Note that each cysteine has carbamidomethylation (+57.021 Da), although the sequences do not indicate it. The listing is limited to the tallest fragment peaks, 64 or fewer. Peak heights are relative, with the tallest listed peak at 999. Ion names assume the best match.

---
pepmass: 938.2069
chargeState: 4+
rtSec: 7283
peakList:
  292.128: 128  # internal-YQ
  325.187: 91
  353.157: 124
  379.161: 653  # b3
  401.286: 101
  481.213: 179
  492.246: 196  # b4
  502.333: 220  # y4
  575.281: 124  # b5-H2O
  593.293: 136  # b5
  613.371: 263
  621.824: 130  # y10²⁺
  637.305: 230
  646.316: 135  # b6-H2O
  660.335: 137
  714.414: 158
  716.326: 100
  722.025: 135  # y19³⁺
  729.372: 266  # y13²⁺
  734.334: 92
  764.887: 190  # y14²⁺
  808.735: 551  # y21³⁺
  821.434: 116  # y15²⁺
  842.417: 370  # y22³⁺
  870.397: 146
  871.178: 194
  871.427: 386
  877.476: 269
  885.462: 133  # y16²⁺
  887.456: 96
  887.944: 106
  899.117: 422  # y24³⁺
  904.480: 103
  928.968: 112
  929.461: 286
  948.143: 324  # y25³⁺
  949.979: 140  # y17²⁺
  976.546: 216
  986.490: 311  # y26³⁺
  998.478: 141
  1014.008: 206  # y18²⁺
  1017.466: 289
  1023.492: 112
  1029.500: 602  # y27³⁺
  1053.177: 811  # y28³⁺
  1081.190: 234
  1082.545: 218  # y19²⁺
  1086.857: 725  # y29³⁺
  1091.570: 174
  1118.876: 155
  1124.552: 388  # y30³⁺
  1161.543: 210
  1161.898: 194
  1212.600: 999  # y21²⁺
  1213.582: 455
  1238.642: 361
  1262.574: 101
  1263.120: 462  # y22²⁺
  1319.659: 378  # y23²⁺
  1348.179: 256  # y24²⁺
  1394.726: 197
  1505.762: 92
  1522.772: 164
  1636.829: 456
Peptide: SYQLTAEDFGLTPYHQEQLAGGTPEENRDILTR [0.99]
Mods: none | Calculated monoisotopic mass: 3748.7969 Da | Precursor error: +0.4 ppm | Share of listed intensity explained: 59% | Precursor neutral mass: 3748.798 Da | Stretches of unproven order: S1-Q3, P13-Y14, G21-T23, P24-D29, I30-R33

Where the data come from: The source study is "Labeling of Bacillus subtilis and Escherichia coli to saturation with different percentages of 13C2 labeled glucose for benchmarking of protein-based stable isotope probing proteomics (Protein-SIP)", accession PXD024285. The study's record names Escherichia coli and Bacillus subtilis subsp. subtilis 6051-HGW. Experimental condition: strain: K12; material: cells; medium: M9 minimal medium with glucose; treatment: glucose-2-13C labeling; dose: 0% 13C2 glucose (natural abundance). Protease for the digest: trypsin. Run on Q Exactive Plus, fragmented with HCD.